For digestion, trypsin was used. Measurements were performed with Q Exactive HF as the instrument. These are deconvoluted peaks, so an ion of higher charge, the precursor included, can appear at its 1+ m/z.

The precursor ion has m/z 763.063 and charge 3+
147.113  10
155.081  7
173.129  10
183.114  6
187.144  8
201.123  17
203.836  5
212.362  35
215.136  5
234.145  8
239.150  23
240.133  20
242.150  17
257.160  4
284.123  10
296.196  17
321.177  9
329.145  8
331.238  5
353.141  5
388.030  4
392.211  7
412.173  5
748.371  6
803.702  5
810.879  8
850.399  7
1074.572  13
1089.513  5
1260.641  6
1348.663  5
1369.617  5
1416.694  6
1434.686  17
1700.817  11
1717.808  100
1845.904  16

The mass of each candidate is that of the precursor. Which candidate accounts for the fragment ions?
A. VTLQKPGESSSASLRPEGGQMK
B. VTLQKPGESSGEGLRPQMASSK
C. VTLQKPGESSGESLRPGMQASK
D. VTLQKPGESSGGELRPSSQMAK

Choice B (VTLQKPGESSGEGLRPQMASSK). Match counts for b and y ions: 7 for A, 12 for B, 9 for C and 8 for D.

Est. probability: 99%
Fragment ions: y1 at 147.11; PG internal at 155.08; a2 at 173.13; b2-H2O at 183.11; TL-CO internal at 187.14; b2 at 201.12; TL internal at 215.14; y2 at 234.15; LQ internal at 242.15; QK internal at 257.16; PGE internal at 284.12; b3-H2O at 296.20; y3 at 321.18; y4 at 392.21; y7 at 748.37; y16++ at 810.88; y17-H2O++ at 850.40; y10 at 1074.57; y12 at 1260.64; y14-H2O at 1416.69; y14 at 1434.69; y17-NH3 at 1700.82; y17 at 1717.81; y18 at 1845.90